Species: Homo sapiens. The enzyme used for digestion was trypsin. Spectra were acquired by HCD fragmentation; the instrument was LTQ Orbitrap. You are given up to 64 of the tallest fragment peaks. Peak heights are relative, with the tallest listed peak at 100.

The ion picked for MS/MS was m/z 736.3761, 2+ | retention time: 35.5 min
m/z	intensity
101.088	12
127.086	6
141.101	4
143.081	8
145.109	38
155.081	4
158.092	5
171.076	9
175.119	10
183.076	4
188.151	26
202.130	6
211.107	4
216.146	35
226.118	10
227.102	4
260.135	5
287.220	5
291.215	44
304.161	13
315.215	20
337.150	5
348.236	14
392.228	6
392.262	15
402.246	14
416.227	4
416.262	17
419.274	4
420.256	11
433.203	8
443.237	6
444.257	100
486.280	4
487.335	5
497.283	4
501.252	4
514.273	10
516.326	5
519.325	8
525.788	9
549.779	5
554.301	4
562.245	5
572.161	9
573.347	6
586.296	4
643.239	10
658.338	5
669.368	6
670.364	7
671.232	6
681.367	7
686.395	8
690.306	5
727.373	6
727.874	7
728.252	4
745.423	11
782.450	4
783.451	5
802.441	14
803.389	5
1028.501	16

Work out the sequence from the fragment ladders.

The precursor, m/z 736.3761 with charge state 2+, has neutral mass 1470.738 Da.

y series from the C-terminal end, starting value H2O + H+ (19.018):
y1 175.119: +156.101 = R
y2 304.161: +129.042 = E
y3 433.203: +129.042 = E
y4 562.245: +129.042 = E
y5 690.306: +128.061 = Q
y6 803.389: +113.083 = L/I
y8 1028.501: +225.112 = perhaps P + Q (order unknown)
MH+ exceeds the last y ion by 443.24, corresponding to an unresolved gap

b series, N-terminal end first, starting from the mass of a proton (1.007):
b1 216.146: +215.139 = A with the terminal +144.10
b2 315.215: +99.069 = V
b3 444.257: +129.042 = E
b5 669.368: +225.111 = perhaps P + Q (order unknown)
b6 782.450: +113.082 = L/I

That gives [+144.1021]-AVE<gap 225.111>LQEEER; these steps do not settle the rest. Leu and Ile weigh the same, so both are written L.

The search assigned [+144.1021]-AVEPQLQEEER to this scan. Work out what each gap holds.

225.111 = PQ (calculated 225.111)
Calculated mass 1470.744 Da; observed 1470.738 Da.

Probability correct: 99%
Peak annotations: y1 = 175.119, y2 = 304.161, y3 = 433.203, y4 = 562.245, y5 = 690.306, y6 = 803.389, y8 = 1028.501, b1 = 216.146, b2 = 315.215, b3 = 444.257, b5 = 669.368, b6 = 782.450, y1-NH3 = 158.092, a1 = 188.151, a2 = 287.220, a3 = 416.262, prec-H2O(2+) = 727.373, internal PQ = 226.118, internal EP = 227.102, cleaved tag = 145.109, prec-H2O(2+) M+1 = 727.874